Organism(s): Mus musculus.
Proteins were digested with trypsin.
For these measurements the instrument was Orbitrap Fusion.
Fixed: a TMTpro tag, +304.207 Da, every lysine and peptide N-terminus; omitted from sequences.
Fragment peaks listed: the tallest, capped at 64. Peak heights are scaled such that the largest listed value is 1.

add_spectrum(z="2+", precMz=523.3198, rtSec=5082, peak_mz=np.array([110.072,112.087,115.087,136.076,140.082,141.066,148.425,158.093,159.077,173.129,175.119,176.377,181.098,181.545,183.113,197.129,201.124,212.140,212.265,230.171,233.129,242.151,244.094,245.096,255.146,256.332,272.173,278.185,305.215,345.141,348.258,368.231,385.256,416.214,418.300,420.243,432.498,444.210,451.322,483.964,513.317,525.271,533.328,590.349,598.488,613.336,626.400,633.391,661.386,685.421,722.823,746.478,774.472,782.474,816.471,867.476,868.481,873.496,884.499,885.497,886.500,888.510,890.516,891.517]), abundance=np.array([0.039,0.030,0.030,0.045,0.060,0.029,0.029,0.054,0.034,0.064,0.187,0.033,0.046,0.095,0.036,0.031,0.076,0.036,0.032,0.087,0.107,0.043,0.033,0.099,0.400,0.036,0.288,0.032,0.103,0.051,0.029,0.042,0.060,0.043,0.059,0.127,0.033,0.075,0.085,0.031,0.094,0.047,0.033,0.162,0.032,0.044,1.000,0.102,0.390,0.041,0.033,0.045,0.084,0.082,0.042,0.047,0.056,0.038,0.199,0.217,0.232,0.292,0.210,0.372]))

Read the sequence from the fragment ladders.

The neutral mass of the precursor (m/z 523.3198, 2+) is 1044.625 Da.

Here is the y series, read from the C-terminus and starting from water plus a proton (19.018):
y1 175.119: +156.101 = R
y2 272.173: +97.054 = P
y3 385.256: +113.083 = L/I
y? 513.317: +128.061 = tentatively Q, or A + G, order unknown
y? 626.400: +113.083 = L/I
Mass difference, last y ion to MH+: 419.23 = D with the terminal +304.21

b ladder as read from the N-terminus, with a proton (1.007) as the base:
b1 420.243: +419.236 = D with the terminal +304.21
b2 533.328: +113.085 = L/I
b3 590.349: +57.021 = G
b4 661.386: +71.037 = A
b5 774.472: +113.086 = L/I
MH+ less water exceeds the last b ion by 253.15, corresponding to tentatively P + R, order unknown

Answer: the peptide is DIGAIPR, with calculated mass 1044.625 Da. The ladders do not distinguish L from I.

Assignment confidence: confident
Identified fragments: y6 (626.400), y2-NH3 (255.146), b4 (661.386), y2 (272.173), y1 (175.119), b3 (590.349), b1 (420.243), cleaved tag (305.215), a4 (633.391), y5 (513.317), b5 (774.472), y3 (385.256), y1-NH3 (158.093), a5 (746.478), int IGA (242.151), y3-NH3 (368.231), b2 (533.328), immonium R-NH3 (112.087)